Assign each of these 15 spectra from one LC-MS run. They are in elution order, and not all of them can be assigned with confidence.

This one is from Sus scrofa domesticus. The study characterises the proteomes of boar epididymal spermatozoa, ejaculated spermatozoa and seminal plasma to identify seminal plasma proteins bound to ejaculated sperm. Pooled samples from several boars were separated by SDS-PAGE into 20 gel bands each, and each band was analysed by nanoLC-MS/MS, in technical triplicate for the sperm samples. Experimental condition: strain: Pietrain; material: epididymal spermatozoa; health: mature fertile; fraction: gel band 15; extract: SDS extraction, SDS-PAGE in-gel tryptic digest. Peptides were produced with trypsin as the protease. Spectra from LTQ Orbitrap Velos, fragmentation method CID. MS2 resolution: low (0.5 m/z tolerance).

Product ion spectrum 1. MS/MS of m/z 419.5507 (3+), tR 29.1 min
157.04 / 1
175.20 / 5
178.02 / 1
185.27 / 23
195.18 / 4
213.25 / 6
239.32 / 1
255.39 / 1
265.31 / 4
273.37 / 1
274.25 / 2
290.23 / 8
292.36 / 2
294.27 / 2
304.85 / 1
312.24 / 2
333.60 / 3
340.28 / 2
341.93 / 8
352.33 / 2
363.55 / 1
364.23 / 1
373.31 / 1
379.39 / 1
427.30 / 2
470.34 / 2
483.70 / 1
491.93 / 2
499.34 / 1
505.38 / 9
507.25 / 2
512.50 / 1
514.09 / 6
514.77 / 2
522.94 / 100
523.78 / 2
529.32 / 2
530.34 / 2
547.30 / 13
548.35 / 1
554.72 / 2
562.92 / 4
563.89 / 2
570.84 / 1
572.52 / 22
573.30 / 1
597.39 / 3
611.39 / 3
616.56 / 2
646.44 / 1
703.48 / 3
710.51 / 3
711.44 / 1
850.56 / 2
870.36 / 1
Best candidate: none found
Precursor neutral mass: 1255.630 Da

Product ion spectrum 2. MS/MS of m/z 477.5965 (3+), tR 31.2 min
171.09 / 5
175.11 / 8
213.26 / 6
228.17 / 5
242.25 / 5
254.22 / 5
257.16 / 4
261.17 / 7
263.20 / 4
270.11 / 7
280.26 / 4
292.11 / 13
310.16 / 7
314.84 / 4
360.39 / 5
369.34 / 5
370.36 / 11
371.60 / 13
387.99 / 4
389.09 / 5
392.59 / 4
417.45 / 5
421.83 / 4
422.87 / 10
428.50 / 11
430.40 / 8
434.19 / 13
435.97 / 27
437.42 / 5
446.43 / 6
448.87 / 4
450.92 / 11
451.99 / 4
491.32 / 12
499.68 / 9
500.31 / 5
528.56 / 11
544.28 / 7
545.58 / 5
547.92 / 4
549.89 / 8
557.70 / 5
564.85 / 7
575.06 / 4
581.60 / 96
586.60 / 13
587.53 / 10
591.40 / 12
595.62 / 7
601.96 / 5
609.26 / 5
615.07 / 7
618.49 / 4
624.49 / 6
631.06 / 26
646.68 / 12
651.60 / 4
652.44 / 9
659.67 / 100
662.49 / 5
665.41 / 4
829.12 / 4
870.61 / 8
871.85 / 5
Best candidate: LGVYQPNIENKR
Posterior probability: 0.90
Intensity explained: 44%
Bonds covered: 5 of 11
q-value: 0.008
Precursor neutral mass: 1429.768 Da
Order taken from the database: L1-G2, Y4-Q5, P6-E9, N10-K11
Ions assigned:
171.09 / 5 b2
175.11 / 8 y1
213.26 / 6 none
228.17 / 5 none
242.25 / 5 a3
254.22 / 5 none
257.16 / 4 none
261.17 / 7 none
263.20 / 4 none
270.11 / 7 none
280.26 / 4 none
292.11 / 13 none
310.16 / 7 none
314.84 / 4 none
360.39 / 5 none
369.34 / 5 none
370.36 / 11 none
371.60 / 13 none
387.99 / 4 none
389.09 / 5 none
392.59 / 4 none
417.45 / 5 y3
421.83 / 4 none
422.87 / 10 none
428.50 / 11 none
430.40 / 8 none
434.19 / 13 y11-H2O+++ or b8-H2O++
435.97 / 27 y7++
437.42 / 5 none
446.43 / 6 none
448.87 / 4 none
450.92 / 11 none
451.99 / 4 none
491.32 / 12 none
499.68 / 9 none
500.31 / 5 none
528.56 / 11 none
544.28 / 7 none
545.58 / 5 none
547.92 / 4 none
549.89 / 8 none
557.70 / 5 none
564.85 / 7 none
575.06 / 4 none
581.60 / 96 y9++
586.60 / 13 none
587.53 / 10 none
591.40 / 12 none
595.62 / 7 none
601.96 / 5 none
609.26 / 5 none
615.07 / 7 none
618.49 / 4 none
624.49 / 6 none
631.06 / 26 y10++
646.68 / 12 none
651.60 / 4 none
652.44 / 9 none
659.67 / 100 y11++ or y5
662.49 / 5 none
665.41 / 4 none
829.12 / 4 none
870.61 / 8 y7
871.85 / 5 none

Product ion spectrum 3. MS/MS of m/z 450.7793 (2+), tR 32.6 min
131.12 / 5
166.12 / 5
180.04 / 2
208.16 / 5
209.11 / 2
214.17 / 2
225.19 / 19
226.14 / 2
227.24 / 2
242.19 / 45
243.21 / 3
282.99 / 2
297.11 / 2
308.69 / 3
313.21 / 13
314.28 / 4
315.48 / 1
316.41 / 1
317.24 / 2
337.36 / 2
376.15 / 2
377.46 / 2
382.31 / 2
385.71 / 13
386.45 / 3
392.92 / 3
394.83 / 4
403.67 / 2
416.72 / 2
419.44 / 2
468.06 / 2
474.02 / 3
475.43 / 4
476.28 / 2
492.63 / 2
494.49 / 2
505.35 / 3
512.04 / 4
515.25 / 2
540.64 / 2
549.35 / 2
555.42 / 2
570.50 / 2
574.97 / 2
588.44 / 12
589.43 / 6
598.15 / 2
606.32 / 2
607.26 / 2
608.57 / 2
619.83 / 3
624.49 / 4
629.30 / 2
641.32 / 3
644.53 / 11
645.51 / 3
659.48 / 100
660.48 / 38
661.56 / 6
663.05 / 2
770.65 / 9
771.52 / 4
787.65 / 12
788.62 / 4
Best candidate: IQALNTLK
Posterior probability: 0.95
Intensity explained: 61%
Bonds covered: 4 of 7
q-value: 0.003
Precursor neutral mass: 899.544 Da
Order taken from the database: N5-K8
Ions assigned:
131.12 / 5 none
166.12 / 5 none
180.04 / 2 none
208.16 / 5 none
209.11 / 2 none
214.17 / 2 none
225.19 / 19 b2-NH3
226.14 / 2 none
227.24 / 2 none
242.19 / 45 b2
243.21 / 3 none
282.99 / 2 none
297.11 / 2 none
308.69 / 3 none
313.21 / 13 b3
314.28 / 4 none
315.48 / 1 none
316.41 / 1 none
317.24 / 2 none
337.36 / 2 none
376.15 / 2 none
377.46 / 2 none
382.31 / 2 none
385.71 / 13 none
386.45 / 3 none
392.92 / 3 none
394.83 / 4 none
403.67 / 2 none
416.72 / 2 none
419.44 / 2 none
468.06 / 2 none
474.02 / 3 none
475.43 / 4 y4
476.28 / 2 none
492.63 / 2 none
494.49 / 2 none
505.35 / 3 none
512.04 / 4 none
515.25 / 2 none
540.64 / 2 none
549.35 / 2 none
555.42 / 2 none
570.50 / 2 none
574.97 / 2 none
588.44 / 12 y5
589.43 / 6 none
598.15 / 2 none
606.32 / 2 none
607.26 / 2 none
608.57 / 2 none
619.83 / 3 none
624.49 / 4 b6-NH3
629.30 / 2 none
641.32 / 3 none
644.53 / 11 none
645.51 / 3 none
659.48 / 100 y6
660.48 / 38 y6 isotope
661.56 / 6 none
663.05 / 2 none
770.65 / 9 none
771.52 / 4 none
787.65 / 12 y7
788.62 / 4 y7 isotope

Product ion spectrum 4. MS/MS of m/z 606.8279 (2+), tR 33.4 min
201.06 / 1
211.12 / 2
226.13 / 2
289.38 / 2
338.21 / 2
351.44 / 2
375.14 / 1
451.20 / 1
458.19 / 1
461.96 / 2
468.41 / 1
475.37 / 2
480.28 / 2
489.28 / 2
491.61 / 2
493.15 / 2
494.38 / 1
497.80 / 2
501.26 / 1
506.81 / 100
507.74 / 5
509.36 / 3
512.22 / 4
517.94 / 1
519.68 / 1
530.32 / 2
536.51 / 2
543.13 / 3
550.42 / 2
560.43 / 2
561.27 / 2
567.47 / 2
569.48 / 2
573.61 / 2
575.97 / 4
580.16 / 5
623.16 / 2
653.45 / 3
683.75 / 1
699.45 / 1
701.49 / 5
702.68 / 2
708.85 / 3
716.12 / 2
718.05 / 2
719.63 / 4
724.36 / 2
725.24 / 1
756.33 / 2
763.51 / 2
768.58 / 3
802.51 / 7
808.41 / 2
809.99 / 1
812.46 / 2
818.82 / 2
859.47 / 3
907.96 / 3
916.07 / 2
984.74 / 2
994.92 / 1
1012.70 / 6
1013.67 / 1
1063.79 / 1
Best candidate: TVPITPDNVEK
Posterior probability: 0.85
Intensity explained: 53%
Bonds covered: 4 of 10
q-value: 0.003
Precursor neutral mass: 1211.641 Da
Order taken from the database: T1-V2, P3-I4, P6-D7, N8-K11
Ions assigned:
201.06 / 1 none
211.12 / 2 none
226.13 / 2 none
289.38 / 2 none
338.21 / 2 none
351.44 / 2 none
375.14 / 1 none
451.20 / 1 none
458.19 / 1 none
461.96 / 2 none
468.41 / 1 none
475.37 / 2 none
480.28 / 2 none
489.28 / 2 y4
491.61 / 2 none
493.15 / 2 none
494.38 / 1 none
497.80 / 2 none
501.26 / 1 none
506.81 / 100 y9++
507.74 / 5 none
509.36 / 3 none
512.22 / 4 b5
517.94 / 1 none
519.68 / 1 none
530.32 / 2 none
536.51 / 2 none
543.13 / 3 none
550.42 / 2 none
560.43 / 2 none
561.27 / 2 none
567.47 / 2 none
569.48 / 2 none
573.61 / 2 none
575.97 / 4 none
580.16 / 5 none
623.16 / 2 none
653.45 / 3 none
683.75 / 1 none
699.45 / 1 none
701.49 / 5 y6
702.68 / 2 y6 isotope
708.85 / 3 none
716.12 / 2 none
718.05 / 2 none
719.63 / 4 none
724.36 / 2 b7
725.24 / 1 none
756.33 / 2 none
763.51 / 2 none
768.58 / 3 none
802.51 / 7 y7
808.41 / 2 none
809.99 / 1 none
812.46 / 2 none
818.82 / 2 none
859.47 / 3 none
907.96 / 3 none
916.07 / 2 none
984.74 / 2 none
994.92 / 1 none
1012.70 / 6 y9
1013.67 / 1 y9 isotope
1063.79 / 1 none

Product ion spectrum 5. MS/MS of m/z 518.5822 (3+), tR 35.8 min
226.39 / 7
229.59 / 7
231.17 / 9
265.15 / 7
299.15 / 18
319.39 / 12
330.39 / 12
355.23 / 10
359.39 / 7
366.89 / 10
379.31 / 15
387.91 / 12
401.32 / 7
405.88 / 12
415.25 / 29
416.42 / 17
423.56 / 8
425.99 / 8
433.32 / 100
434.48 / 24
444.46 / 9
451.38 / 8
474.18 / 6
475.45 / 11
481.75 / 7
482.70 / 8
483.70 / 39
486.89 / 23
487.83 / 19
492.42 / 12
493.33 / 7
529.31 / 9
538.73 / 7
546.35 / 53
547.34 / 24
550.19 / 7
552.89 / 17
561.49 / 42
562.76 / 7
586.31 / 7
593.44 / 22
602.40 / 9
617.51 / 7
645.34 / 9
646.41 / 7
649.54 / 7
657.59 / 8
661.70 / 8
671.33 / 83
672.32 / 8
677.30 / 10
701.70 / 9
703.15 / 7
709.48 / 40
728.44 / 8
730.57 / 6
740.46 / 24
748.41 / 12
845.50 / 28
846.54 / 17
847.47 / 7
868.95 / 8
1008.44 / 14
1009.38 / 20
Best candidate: NSKWEEAYINSGR
Posterior probability: 0.99
Intensity explained: 42%
Bonds covered: 7 of 12
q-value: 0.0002
Precursor neutral mass: 1552.725 Da
Order taken from the database: N1-K3, W4-E5, S11-R13
Ions assigned:
226.39 / 7 none
229.59 / 7 none
231.17 / 9 none
265.15 / 7 none
299.15 / 18 none
319.39 / 12 y3
330.39 / 12 b3
355.23 / 10 y6++
359.39 / 7 none
366.89 / 10 none
379.31 / 15 none
387.91 / 12 b6++
401.32 / 7 none
405.88 / 12 none
415.25 / 29 y4-H2O
416.42 / 17 none
423.56 / 8 b7++
425.99 / 8 none
433.32 / 100 y4
434.48 / 24 y4 isotope
444.46 / 9 none
451.38 / 8 none
474.18 / 6 none
475.45 / 11 none
481.75 / 7 none
482.70 / 8 none
483.70 / 39 none
486.89 / 23 none
487.83 / 19 none
492.42 / 12 none
493.33 / 7 none
529.31 / 9 none
538.73 / 7 none
546.35 / 53 y5
547.34 / 24 y5 isotope
550.19 / 7 none
552.89 / 17 none
561.49 / 42 b9++
562.76 / 7 none
586.31 / 7 none
593.44 / 22 none
602.40 / 9 none
617.51 / 7 none
645.34 / 9 b5
646.41 / 7 none
649.54 / 7 none
657.59 / 8 none
661.70 / 8 none
671.33 / 83 none
672.32 / 8 none
677.30 / 10 none
701.70 / 9 none
703.15 / 7 none
709.48 / 40 y6
728.44 / 8 none
730.57 / 6 none
740.46 / 24 none
748.41 / 12 none
845.50 / 28 b7
846.54 / 17 b7 isotope
847.47 / 7 none
868.95 / 8 none
1008.44 / 14 b8
1009.38 / 20 none

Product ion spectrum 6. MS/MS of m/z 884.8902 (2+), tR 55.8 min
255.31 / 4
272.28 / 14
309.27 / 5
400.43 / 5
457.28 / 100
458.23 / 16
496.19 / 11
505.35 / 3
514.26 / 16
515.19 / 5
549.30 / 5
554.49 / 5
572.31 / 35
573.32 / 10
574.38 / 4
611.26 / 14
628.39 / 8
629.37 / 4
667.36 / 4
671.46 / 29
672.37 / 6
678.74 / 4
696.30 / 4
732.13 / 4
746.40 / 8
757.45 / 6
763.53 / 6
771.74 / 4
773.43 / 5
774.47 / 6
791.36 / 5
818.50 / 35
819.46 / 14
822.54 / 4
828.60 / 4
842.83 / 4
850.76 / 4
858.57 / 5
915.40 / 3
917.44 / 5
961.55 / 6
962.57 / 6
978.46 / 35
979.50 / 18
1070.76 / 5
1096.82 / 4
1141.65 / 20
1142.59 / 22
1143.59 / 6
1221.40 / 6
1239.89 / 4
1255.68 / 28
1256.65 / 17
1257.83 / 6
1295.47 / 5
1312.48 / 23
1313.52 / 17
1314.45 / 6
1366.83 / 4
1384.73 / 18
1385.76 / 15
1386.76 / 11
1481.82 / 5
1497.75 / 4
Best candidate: not identified
Precursor neutral mass: 1767.766 Da

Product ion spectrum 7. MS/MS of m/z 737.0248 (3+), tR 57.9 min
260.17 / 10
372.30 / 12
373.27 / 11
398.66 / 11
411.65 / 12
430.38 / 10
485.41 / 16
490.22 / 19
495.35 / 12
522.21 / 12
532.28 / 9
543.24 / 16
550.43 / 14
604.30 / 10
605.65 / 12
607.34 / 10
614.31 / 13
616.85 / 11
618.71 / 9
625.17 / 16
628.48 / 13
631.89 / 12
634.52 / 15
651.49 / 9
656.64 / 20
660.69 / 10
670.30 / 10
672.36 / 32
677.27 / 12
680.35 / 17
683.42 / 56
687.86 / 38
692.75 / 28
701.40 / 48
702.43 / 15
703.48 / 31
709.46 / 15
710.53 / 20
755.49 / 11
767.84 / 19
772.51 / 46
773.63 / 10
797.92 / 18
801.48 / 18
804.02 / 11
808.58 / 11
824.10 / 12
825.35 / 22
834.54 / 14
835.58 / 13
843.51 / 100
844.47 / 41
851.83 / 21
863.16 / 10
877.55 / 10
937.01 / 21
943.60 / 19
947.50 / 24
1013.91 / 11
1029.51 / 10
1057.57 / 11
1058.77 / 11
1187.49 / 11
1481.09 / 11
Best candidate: no peptide assigned
Precursor neutral mass: 2208.053 Da

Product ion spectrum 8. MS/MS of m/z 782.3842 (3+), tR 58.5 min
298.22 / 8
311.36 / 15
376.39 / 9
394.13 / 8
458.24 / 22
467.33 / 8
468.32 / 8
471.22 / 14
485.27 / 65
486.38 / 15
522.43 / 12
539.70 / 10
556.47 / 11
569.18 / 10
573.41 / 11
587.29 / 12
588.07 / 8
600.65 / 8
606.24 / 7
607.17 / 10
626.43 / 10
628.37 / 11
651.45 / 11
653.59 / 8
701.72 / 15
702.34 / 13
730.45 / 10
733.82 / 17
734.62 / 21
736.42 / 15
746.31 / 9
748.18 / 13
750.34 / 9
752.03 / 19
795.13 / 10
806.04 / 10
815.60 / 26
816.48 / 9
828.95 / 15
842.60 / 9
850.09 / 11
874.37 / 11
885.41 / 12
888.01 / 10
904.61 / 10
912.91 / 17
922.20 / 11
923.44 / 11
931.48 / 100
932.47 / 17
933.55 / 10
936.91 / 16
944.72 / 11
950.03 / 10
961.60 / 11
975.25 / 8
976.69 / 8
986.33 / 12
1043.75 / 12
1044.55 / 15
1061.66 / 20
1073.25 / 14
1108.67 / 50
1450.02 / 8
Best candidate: NRYSGWPAEIQVEGC(cam)IPKGPS
Posterior probability: 0.90
Intensity explained: 22%
Bonds covered: 5 of 20
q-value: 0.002
Precursor neutral mass: 2344.131 Da
Order taken from the database: N1-E9, I10-Q11, G14-I16, P17-S21
Ions assigned:
298.22 / 8 none
311.36 / 15 none
376.39 / 9 none
394.13 / 8 none
458.24 / 22 none
467.33 / 8 none
468.32 / 8 none
471.22 / 14 none
485.27 / 65 y5
486.38 / 15 y5 isotope
522.43 / 12 y10++
539.70 / 10 none
556.47 / 11 none
569.18 / 10 none
573.41 / 11 none
587.29 / 12 none
588.07 / 8 none
600.65 / 8 none
606.24 / 7 none
607.17 / 10 none
626.43 / 10 none
628.37 / 11 none
651.45 / 11 none
653.59 / 8 none
701.72 / 15 b12++
702.34 / 13 none
730.45 / 10 none
733.82 / 17 none
734.62 / 21 none
736.42 / 15 none
746.31 / 9 none
748.18 / 13 none
750.34 / 9 none
752.03 / 19 none
795.13 / 10 none
806.04 / 10 none
815.60 / 26 y8
816.48 / 9 y8 isotope
828.95 / 15 none
842.60 / 9 none
850.09 / 11 none
874.37 / 11 none
885.41 / 12 none
888.01 / 10 none
904.61 / 10 none
912.91 / 17 none
922.20 / 11 b16-H2O++
923.44 / 11 none
931.48 / 100 none
932.47 / 17 none
933.55 / 10 none
936.91 / 16 none
944.72 / 11 y9
950.03 / 10 none
961.60 / 11 none
975.25 / 8 none
976.69 / 8 none
986.33 / 12 none
1043.75 / 12 y10 or b18++
1044.55 / 15 b9-NH3
1061.66 / 20 b9
1073.25 / 14 none
1108.67 / 50 none
1450.02 / 8 none

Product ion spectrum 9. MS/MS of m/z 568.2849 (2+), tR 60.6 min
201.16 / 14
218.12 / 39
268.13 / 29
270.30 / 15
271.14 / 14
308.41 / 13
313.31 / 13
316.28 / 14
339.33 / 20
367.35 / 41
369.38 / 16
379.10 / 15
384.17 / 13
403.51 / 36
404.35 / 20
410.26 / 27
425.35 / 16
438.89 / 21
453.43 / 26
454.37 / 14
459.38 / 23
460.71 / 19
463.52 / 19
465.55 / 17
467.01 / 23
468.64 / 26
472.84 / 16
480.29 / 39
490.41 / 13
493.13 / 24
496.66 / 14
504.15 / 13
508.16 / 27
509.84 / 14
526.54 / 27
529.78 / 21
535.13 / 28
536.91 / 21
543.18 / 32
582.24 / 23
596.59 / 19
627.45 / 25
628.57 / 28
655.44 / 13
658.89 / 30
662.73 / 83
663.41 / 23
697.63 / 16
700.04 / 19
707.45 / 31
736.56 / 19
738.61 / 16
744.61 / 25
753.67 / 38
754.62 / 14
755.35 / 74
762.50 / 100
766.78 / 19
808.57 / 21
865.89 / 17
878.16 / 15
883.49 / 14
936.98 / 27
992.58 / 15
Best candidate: no confident match
Precursor neutral mass: 1134.555 Da

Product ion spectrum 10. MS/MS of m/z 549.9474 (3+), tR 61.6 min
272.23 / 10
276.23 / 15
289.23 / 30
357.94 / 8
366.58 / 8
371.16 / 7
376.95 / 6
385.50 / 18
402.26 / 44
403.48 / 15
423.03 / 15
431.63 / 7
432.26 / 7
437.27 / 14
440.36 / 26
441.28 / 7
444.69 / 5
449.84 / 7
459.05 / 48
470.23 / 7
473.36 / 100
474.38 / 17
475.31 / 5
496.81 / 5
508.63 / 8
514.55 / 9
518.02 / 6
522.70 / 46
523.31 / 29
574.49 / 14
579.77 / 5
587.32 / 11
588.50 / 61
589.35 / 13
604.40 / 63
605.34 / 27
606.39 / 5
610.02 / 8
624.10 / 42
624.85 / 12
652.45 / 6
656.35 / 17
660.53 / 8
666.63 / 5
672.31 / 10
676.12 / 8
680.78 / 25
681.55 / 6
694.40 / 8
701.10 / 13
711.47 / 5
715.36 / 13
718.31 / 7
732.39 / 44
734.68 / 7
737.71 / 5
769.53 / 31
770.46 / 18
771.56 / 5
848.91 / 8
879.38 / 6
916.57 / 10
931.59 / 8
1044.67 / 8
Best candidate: GRSPEEIFQMALNR
Posterior probability: 0.99
Intensity explained: 68%
Bonds covered: 7 of 13
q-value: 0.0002
Precursor neutral mass: 1646.820 Da
Order taken from the database: G1-E6, N13-R14
Ions assigned:
272.23 / 10 y2-NH3
276.23 / 15 none
289.23 / 30 y2
357.94 / 8 none
366.58 / 8 none
371.16 / 7 none
376.95 / 6 none
385.50 / 18 b7++
402.26 / 44 y3
403.48 / 15 none
423.03 / 15 none
431.63 / 7 none
432.26 / 7 none
437.27 / 14 none
440.36 / 26 y7++
441.28 / 7 none
444.69 / 5 none
449.84 / 7 b8-H2O++
459.05 / 48 b8++
470.23 / 7 none
473.36 / 100 y4
474.38 / 17 y4 isotope
475.31 / 5 none
496.81 / 5 y8++
508.63 / 8 none
514.55 / 9 none
518.02 / 6 none
522.70 / 46 b9++
523.31 / 29 none
574.49 / 14 none
579.77 / 5 none
587.32 / 11 y5-NH3
588.50 / 61 b10++
589.35 / 13 none
604.40 / 63 y5
605.34 / 27 y5 isotope
606.39 / 5 none
610.02 / 8 none
624.10 / 42 b11++
624.85 / 12 none
652.45 / 6 none
656.35 / 17 b6
660.53 / 8 none
666.63 / 5 none
672.31 / 10 none
676.12 / 8 none
680.78 / 25 b12++
681.55 / 6 none
694.40 / 8 none
701.10 / 13 none
711.47 / 5 none
715.36 / 13 y6-NH3
718.31 / 7 none
732.39 / 44 y6
734.68 / 7 none
737.71 / 5 none
769.53 / 31 b7
770.46 / 18 b7 isotope
771.56 / 5 none
848.91 / 8 none
879.38 / 6 y7
916.57 / 10 b8
931.59 / 8 none
1044.67 / 8 b9

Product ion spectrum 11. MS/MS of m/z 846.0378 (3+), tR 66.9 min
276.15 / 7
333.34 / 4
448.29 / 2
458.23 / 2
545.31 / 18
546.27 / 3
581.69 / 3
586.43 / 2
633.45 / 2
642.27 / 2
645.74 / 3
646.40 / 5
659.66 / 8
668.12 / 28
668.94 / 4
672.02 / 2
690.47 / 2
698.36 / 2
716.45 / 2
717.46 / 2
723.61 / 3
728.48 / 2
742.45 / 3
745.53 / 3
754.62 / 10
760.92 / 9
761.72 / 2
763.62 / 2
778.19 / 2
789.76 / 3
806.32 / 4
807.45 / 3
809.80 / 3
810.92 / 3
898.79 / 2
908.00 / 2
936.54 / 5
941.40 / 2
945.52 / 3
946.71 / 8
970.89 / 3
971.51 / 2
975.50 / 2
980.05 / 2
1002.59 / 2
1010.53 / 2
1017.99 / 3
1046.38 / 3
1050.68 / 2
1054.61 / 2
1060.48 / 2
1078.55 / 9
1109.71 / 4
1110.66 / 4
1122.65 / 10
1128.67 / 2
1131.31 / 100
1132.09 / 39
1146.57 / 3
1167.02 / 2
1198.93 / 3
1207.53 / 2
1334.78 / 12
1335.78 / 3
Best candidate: M(ox)GAPEYGMAEYLFDKHTLGSSES
Posterior probability: 0.90
Intensity explained: 34%
Bonds covered: 6 of 22
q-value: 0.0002
Precursor neutral mass: 2535.092 Da
Order taken from the database: M1-A3, P4-E5, G7-E10, Y11-L12, F13-D14, K15-S23
Ions assigned:
276.15 / 7 b3
333.34 / 4 none
448.29 / 2 none
458.23 / 2 none
545.31 / 18 none
546.27 / 3 none
581.69 / 3 none
586.43 / 2 none
633.45 / 2 none
642.27 / 2 none
645.74 / 3 none
646.40 / 5 none
659.66 / 8 none
668.12 / 28 none
668.94 / 4 none
672.02 / 2 none
690.47 / 2 none
698.36 / 2 none
716.45 / 2 none
717.46 / 2 none
723.61 / 3 none
728.48 / 2 none
742.45 / 3 y13++
745.53 / 3 none
754.62 / 10 y20+++
760.92 / 9 none
761.72 / 2 none
763.62 / 2 none
778.19 / 2 none
789.76 / 3 none
806.32 / 4 none
807.45 / 3 none
809.80 / 3 none
810.92 / 3 none
898.79 / 2 none
908.00 / 2 none
936.54 / 5 y17++
941.40 / 2 none
945.52 / 3 y9
946.71 / 8 none
970.89 / 3 none
971.51 / 2 none
975.50 / 2 none
980.05 / 2 none
1002.59 / 2 none
1010.53 / 2 none
1017.99 / 3 y18++
1046.38 / 3 none
1050.68 / 2 none
1054.61 / 2 none
1060.48 / 2 none
1078.55 / 9 none
1109.71 / 4 none
1110.66 / 4 none
1122.65 / 10 none
1128.67 / 2 none
1131.31 / 100 y20++
1132.09 / 39 none
1146.57 / 3 none
1167.02 / 2 none
1198.93 / 3 none
1207.53 / 2 y11
1334.78 / 12 none
1335.78 / 3 none

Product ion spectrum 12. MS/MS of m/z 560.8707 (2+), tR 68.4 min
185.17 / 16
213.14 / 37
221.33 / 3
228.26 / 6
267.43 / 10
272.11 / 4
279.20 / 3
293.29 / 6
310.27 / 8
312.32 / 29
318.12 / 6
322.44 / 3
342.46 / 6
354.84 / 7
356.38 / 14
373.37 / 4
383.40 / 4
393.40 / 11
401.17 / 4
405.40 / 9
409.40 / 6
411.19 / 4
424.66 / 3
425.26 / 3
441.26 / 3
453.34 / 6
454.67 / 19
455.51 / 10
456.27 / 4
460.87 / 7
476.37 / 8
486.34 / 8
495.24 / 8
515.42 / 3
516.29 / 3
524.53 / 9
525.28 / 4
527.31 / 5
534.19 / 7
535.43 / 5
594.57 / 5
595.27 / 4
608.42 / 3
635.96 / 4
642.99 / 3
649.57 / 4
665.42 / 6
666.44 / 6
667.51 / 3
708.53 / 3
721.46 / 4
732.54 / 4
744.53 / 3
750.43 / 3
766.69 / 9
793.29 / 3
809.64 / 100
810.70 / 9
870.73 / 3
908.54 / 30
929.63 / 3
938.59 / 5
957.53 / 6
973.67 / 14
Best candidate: VLVPILLPEK
Posterior probability: 0.55
Precursor neutral mass: 1119.727 Da
Ions assigned:
185.17 / 16 a2
213.14 / 37 b2
221.33 / 3 none
228.26 / 6 none
267.43 / 10 none
272.11 / 4 none
279.20 / 3 none
293.29 / 6 none
310.27 / 8 none
312.32 / 29 b3
318.12 / 6 none
322.44 / 3 none
342.46 / 6 none
354.84 / 7 none
356.38 / 14 none
373.37 / 4 y3
383.40 / 4 none
393.40 / 11 none
401.17 / 4 none
405.40 / 9 y7++
409.40 / 6 b4
411.19 / 4 none
424.66 / 3 none
425.26 / 3 none
441.26 / 3 none
453.34 / 6 none
454.67 / 19 none
455.51 / 10 none
456.27 / 4 none
460.87 / 7 none
476.37 / 8 none
486.34 / 8 y4
495.24 / 8 none
515.42 / 3 none
516.29 / 3 none
524.53 / 9 none
525.28 / 4 none
527.31 / 5 none
534.19 / 7 none
535.43 / 5 none
594.57 / 5 none
595.27 / 4 none
608.42 / 3 none
635.96 / 4 none
642.99 / 3 none
649.57 / 4 none
665.42 / 6 none
666.44 / 6 none
667.51 / 3 none
708.53 / 3 none
721.46 / 4 none
732.54 / 4 none
744.53 / 3 none
750.43 / 3 none
766.69 / 9 none
793.29 / 3 none
809.64 / 100 y7
810.70 / 9 y7 isotope
870.73 / 3 none
908.54 / 30 y8
929.63 / 3 none
938.59 / 5 none
957.53 / 6 none
973.67 / 14 none

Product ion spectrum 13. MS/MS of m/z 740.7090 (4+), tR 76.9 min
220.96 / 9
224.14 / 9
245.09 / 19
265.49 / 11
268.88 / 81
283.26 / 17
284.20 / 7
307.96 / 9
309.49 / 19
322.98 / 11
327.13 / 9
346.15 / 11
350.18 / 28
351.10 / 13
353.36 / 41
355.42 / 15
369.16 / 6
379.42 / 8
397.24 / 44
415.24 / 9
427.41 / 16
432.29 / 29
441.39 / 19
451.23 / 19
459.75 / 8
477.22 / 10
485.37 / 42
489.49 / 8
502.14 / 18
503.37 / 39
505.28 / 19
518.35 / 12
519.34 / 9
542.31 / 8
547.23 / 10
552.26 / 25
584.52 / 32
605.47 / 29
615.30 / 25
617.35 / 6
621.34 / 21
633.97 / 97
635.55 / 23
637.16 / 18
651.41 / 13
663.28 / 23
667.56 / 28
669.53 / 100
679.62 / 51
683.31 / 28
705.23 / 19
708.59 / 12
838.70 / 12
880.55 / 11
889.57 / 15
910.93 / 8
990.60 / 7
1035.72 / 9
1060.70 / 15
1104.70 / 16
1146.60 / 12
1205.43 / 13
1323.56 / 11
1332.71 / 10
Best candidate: unknown
Precursor neutral mass: 2958.807 Da

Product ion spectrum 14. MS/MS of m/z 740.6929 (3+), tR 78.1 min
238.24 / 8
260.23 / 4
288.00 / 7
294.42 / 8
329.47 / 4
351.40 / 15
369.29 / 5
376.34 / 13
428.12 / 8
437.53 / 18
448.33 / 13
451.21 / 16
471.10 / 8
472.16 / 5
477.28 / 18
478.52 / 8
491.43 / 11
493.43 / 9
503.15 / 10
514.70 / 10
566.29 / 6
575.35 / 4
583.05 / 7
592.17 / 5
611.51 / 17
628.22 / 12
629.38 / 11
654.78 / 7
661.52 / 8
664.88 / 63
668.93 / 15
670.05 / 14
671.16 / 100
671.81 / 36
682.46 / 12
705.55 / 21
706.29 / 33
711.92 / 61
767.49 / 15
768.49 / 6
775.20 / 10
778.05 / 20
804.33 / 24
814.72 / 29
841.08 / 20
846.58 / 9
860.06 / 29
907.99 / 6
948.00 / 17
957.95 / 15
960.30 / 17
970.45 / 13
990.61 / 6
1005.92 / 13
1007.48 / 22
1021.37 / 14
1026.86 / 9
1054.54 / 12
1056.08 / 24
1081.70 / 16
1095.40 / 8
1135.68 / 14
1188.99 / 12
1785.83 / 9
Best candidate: unidentified
Precursor neutral mass: 2219.057 Da

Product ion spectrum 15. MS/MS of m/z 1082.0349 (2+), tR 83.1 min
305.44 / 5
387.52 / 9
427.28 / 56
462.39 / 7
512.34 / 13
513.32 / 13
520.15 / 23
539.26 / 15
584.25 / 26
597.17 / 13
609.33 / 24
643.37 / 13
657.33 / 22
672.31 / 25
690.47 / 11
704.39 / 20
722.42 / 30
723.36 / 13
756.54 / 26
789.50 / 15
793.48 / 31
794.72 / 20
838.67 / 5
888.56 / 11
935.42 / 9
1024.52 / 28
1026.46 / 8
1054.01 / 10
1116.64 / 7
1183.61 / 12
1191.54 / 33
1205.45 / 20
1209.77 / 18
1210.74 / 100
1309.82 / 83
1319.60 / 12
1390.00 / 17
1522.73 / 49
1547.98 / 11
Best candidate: unassigned
Precursor neutral mass: 2162.055 Da